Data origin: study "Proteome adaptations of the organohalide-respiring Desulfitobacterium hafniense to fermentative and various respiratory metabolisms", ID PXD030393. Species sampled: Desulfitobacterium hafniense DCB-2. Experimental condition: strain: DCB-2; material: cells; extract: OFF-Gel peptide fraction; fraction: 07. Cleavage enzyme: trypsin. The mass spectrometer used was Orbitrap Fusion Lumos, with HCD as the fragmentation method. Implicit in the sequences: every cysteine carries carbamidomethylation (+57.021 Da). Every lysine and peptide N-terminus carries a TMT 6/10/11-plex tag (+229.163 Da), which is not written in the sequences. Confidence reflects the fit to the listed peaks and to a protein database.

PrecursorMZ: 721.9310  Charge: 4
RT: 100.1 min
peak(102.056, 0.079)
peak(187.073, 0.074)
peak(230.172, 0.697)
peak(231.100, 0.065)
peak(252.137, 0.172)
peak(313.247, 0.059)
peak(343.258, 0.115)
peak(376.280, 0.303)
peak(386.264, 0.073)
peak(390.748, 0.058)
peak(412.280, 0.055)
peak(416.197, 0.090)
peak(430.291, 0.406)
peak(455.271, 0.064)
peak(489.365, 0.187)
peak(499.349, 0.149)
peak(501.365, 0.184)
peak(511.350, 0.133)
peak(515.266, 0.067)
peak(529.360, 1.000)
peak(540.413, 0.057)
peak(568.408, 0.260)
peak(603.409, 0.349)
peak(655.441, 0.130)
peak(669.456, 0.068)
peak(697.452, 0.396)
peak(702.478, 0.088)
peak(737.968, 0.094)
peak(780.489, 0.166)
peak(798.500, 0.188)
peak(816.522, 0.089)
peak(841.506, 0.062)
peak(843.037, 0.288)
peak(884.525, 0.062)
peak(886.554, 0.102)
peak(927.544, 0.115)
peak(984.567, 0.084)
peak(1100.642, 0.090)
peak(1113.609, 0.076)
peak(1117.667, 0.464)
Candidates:
1) ISVPATEGESPLKPGFNVNLK | 0.99
Modified residues: only the fixed ones
Molecular formula: C123[13C]12H221N28[15N]3O37
Theoretical neutral mass: 2883.6678 Da
Precursor error: +9.4 ppm
Protein: Efflux transporter, RND family, MFP subunit (Dhaf_1550, B8FP75)
Organism: Desulfitobacterium hafniense
Measured neutral mass: 2883.695 Da
Order taken from the database: P4-A5, P11-L12, P14-F16
Labelled peaks:
376.280  y1
489.365  y2
603.409  y3
702.478  y4
816.522  y5
1117.667  y8
737.968  y9++
843.037  y11++
886.554  y12++
343.258  b1
430.291  b2
529.360  b3
697.452  b5
798.500  b6
927.544  b7
984.567  b8
1113.609  b9
884.525  b13++
1100.642  y8-NH3
412.280  b2-H2O
511.350  b3-H2O
780.489  b6-H2O
501.365  a3
669.456  a5
187.073  internal-EG
231.100  internal-TE
416.197  internal-PGFN
515.266  internal-PGFNV
568.408  internal-PLK
655.441  internal-SPLK
102.056  E immonium
230.172  whole tag